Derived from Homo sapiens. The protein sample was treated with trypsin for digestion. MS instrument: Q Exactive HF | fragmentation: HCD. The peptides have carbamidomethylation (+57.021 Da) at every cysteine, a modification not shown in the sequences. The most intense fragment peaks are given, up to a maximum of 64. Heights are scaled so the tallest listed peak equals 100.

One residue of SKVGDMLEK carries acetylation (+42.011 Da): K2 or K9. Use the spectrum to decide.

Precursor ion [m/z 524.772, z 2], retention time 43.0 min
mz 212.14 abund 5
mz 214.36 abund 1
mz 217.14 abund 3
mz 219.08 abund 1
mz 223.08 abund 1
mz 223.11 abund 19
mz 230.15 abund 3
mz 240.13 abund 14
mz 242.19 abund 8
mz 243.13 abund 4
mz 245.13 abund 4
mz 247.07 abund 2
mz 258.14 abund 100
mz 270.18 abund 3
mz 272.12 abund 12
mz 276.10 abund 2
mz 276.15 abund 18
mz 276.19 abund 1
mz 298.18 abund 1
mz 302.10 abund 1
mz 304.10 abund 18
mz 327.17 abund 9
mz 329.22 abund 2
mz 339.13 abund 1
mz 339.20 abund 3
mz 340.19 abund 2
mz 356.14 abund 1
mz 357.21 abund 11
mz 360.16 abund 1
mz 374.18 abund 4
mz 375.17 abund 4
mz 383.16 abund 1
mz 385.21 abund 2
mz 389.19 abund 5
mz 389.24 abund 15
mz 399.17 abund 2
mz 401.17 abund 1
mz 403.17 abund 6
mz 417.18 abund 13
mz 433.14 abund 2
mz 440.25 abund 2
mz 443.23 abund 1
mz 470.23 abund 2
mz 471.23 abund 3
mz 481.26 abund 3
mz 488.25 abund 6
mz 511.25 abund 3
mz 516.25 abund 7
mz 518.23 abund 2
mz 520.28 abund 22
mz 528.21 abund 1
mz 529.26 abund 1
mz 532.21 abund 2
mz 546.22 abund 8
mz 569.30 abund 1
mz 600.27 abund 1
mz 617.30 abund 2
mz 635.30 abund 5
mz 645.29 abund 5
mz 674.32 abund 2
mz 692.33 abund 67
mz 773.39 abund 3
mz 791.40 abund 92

The modification lies on K2, hence SK[Acetyl]VGDMLEK. b2 at 258.14, y6 at 692.33 and y7 at 791.40 will fit K2 but will not fit K9.

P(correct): 0.99
Peak annotations:
| m/z | ion |
|---|---|
| 217.14 | internal-ML-CO |
| 219.08 | internal-DM-CO |
| 230.15 | a2 |
| 240.13 | b2-H2O |
| 242.19 | internal-K[Acetyl]V-CO |
| 243.13 | internal-LE |
| 245.13 | internal-ML |
| 247.07 | internal-DM |
| 258.14 | b2 |
| 270.18 | internal-K[Acetyl]V |
| 272.12 | internal-VGD |
| 276.15 | y2 |
| 304.10 | internal-GDM |
| 329.22 | a3 |
| 339.20 | b3-H2O |
| 340.19 | b3-NH3 |
| 357.21 | b3 |
| 360.16 | internal-DML |
| 374.18 | internal-MLE |
| 389.24 | y3 |
| 403.17 | internal-VGDM |
| 417.18 | internal-GDML |
| 481.26 | y8²⁺ |
| 511.25 | b5-H2O |
| 520.28 | y4 |
| 529.26 | b5 |
| 617.30 | y5-H2O |
| 635.30 | y5 |
| 674.32 | y6-H2O |
| 692.33 | y6 |
| 773.39 | b7 |
| 791.40 | y7 |